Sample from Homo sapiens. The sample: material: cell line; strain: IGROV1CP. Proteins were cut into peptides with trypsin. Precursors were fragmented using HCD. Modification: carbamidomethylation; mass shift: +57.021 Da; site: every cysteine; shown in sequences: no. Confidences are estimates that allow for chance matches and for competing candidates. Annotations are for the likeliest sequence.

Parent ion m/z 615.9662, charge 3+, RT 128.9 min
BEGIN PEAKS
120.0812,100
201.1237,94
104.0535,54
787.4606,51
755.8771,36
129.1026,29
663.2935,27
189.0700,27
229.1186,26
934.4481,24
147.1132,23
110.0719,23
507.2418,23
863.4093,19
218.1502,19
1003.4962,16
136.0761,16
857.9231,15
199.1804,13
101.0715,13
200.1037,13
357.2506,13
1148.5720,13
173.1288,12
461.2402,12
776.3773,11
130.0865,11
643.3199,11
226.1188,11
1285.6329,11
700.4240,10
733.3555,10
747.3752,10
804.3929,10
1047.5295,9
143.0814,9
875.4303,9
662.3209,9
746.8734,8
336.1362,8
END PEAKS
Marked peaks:
m/z 147.1132: y1
m/z 218.1502: y2
m/z 461.2402: y4
m/z 663.2935: y6
m/z 776.3773: y7
m/z 863.4093: y8
m/z 934.4481: y9
m/z 1047.5295: y10
m/z 1148.5720: y11
m/z 1285.6329: y12
m/z 643.3199: y12²⁺
m/z 755.8771: y14²⁺
m/z 857.9231: y16²⁺
m/z 189.0700: b2
m/z 336.1362: b3
m/z 129.1026: y1-H2O
m/z 130.0865: y1-NH3
m/z 201.1237: y2-NH3
m/z 746.8734: y14-H2O²⁺
m/z 747.3752: y14-NH3²⁺
m/z 226.1188: int(PQ)
m/z 101.0715: imm Q
m/z 104.0535: imm M
m/z 110.0719: imm H
m/z 120.0812: imm F
Possible peptides:
1. MGFPQHTIASLSDQDAK, probability 99%
Modifications: none | Formula: C79H124N22O27S | Bonds covered: 13 of 16 | Neutral mass: 1844.877 Da | Residues the ladder does not order: P4-Q5, S12-D13, Q14-D15